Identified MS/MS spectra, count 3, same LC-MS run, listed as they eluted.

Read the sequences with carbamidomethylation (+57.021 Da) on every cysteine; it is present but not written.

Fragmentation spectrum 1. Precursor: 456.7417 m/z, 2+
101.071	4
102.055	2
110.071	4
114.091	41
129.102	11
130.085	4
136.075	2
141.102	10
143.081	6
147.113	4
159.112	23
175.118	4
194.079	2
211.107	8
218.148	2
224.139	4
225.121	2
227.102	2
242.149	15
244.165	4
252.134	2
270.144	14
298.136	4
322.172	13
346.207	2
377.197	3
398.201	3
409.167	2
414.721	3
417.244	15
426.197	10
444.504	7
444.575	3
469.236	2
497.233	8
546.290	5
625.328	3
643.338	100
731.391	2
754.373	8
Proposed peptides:
1. (+42.01)-VQPEAQAK [99%]
Identified fragments:
101.071	4	immonium Q
102.055	2	immonium E
110.071	4	?
114.091	41	a1
129.102	11	y1-18
130.085	4	y1-17
136.075	2	?
141.102	10	?
143.081	6	?
147.113	4	y1
159.112	23	?
175.118	4	?
194.079	2	?
211.107	8	?
218.148	2	y2
224.139	4	?
225.121	2	?
227.102	2	internal-PE
242.149	15	a2
244.165	4	?
252.134	2	b2-18
270.144	14	b2
298.136	4	internal-PEA
322.172	13	y6(2+)
346.207	2	y3
377.197	3	y7-18(2+)
398.201	3	?
409.167	2	?
414.721	3	?
417.244	15	y4
426.197	10	internal-QPEA
444.504	7	?
444.575	3	?
469.236	2	?
497.233	8	internal-PEAQA
546.290	5	y5
625.328	3	y6-18
643.338	100	y6
731.391	2	?
754.373	8	y7-17

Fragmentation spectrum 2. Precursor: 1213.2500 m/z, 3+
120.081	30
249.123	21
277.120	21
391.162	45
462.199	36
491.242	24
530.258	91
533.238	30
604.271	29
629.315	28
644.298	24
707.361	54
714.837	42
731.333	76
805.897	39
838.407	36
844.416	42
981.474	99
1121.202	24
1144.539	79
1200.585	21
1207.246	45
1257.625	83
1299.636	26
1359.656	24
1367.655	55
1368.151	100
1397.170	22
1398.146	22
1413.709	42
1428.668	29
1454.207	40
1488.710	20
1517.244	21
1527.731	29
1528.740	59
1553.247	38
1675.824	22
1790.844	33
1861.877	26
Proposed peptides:
1. FENAAAGNKPEAVEVTFADFDGVLYHISNPNGDK at M+1 [90%]
Identified fragments:
120.081	30	immonium F
249.123	21	a2
277.120	21	b2
391.162	45	b3
462.199	36	b4
491.242	24	y9(2+)
530.258	91	y5
533.238	30	b5
604.271	29	b6
629.315	28	y11(2+)
644.298	24	y6
707.361	54	y13(2+)
714.837	42	b14(2+)
731.333	76	y7
805.897	39	b16-18(2+)
838.407	36	y15(2+)
844.416	42	y8
981.474	99	y9
1121.202	24	?
1144.539	79	y10
1200.585	21	?
1207.246	45	parent-17(3+)
1257.625	83	y11
1299.636	26	b13
1359.656	24	?
1367.655	55	y25(2+)
1368.151	100	y25(2+) isotope
1397.170	22	b26(2+)
1398.146	22	?
1413.709	42	y13
1428.668	29	b14
1454.207	40	?
1488.710	20	y27(2+)
1517.244	21	y28(2+)
1527.731	29	b15
1528.740	59	y14
1553.247	38	?
1675.824	22	y15
1790.844	33	y16
1861.877	26	y17

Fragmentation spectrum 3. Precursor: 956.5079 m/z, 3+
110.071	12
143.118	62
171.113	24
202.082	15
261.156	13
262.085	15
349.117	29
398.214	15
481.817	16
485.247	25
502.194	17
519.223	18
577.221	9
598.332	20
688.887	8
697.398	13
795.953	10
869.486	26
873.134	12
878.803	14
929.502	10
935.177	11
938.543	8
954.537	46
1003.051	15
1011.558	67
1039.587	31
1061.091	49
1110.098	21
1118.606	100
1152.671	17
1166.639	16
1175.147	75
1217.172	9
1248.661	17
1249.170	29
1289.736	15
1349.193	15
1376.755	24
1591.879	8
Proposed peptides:
1. GISNM(+15.99)LDVNGLFTLSHITQLVLSHNK [99%]
Identified fragments:
110.071	12	immonium H
143.118	62	a2
171.113	24	b2
202.082	15	internal-SN
261.156	13	y2
262.085	15	internal-NM(+15.99)
349.117	29	internal-SNM(+15.99)
398.214	15	y3
481.817	16	?
485.247	25	y4
502.194	17	b5-17
519.223	18	b5
577.221	9	?
598.332	20	y5
688.887	8	y12(2+)
697.398	13	y6
795.953	10	y14(2+)
869.486	26	y15(2+)
873.134	12	?
878.803	14	?
929.502	10	?
935.177	11	parent-64(3+)
938.543	8	y8
954.537	46	y17(2+)
1003.051	15	y18-17(2+)
1011.558	67	y18(2+)
1039.587	31	y9
1061.091	49	y19(2+)
1110.098	21	y20-17(2+)
1118.606	100	y20(2+)
1152.671	17	y10
1166.639	16	y21-17(2+)
1175.147	75	y21(2+)
1217.172	9	?
1248.661	17	y22(2+)
1249.170	29	y22(2+) isotope
1289.736	15	y11
1349.193	15	y24(2+)
1376.755	24	y12
1591.879	8	?

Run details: Material from Homo sapiens was analysed. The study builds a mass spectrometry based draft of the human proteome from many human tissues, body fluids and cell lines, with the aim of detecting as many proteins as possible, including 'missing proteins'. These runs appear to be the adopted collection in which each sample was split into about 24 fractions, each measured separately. Proteins were subjected to digestion with trypsin. The fragments were produced by HCD.